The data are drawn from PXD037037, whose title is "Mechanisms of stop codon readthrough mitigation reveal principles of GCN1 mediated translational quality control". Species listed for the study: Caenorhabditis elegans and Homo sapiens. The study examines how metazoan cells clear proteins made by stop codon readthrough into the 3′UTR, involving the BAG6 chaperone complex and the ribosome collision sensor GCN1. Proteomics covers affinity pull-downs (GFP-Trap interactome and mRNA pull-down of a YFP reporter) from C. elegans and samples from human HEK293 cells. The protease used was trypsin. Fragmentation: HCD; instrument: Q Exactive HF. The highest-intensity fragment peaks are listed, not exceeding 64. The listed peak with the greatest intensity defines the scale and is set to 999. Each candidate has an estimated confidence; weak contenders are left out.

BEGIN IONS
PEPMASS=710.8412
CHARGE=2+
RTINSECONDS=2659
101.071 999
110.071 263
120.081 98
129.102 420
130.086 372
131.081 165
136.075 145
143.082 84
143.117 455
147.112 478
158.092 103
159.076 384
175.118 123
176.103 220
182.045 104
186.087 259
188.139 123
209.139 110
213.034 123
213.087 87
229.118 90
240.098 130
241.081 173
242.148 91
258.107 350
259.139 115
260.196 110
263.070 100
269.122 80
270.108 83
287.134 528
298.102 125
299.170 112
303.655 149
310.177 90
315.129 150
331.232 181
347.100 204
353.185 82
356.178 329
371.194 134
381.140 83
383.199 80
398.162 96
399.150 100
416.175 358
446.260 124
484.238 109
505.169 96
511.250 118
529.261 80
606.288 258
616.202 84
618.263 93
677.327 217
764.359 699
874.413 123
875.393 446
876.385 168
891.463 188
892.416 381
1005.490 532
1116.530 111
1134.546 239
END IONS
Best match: TGQELQSAC(+57.02)DALK
Match probability: 99%
Mods: carbamidomethylation on C9 | Calculated mass: 1419.6664 Da | Error: +1.0 ppm | Taxon: Homo sapiens | Residues whose order the peaks leave open: T1-G2
Ions assigned: 147.112 = y1; 260.196 = y2; 331.232 = y3; 446.260 = y4; 606.288 = y5; 677.327 = y6; 764.359 = y7; 892.416 = y8; 1134.546 = y10; 159.076 = b2; 287.134 = b3; 416.175 = b4; 529.261 = b5; 129.102 = y1-18; 130.086 = y1-17; 874.413 = y8-18; 875.393 = y8-17; 1116.530 = y10-18; 269.122 = b3-18; 270.108 = b3-17; 398.162 = b4-18; 399.150 = b4-17; 511.250 = b5-18; 131.081 = a2; 259.139 = a3; 158.092 = GQ-28 internal; 186.087 = GQ internal; 240.098 = QE-18 internal; 242.148 = LQ internal; 258.107 = QE internal; 315.129 = GQE internal; 347.100 = AC(+57.02)D internal; 371.194 = QEL internal; 101.071 = Q immonium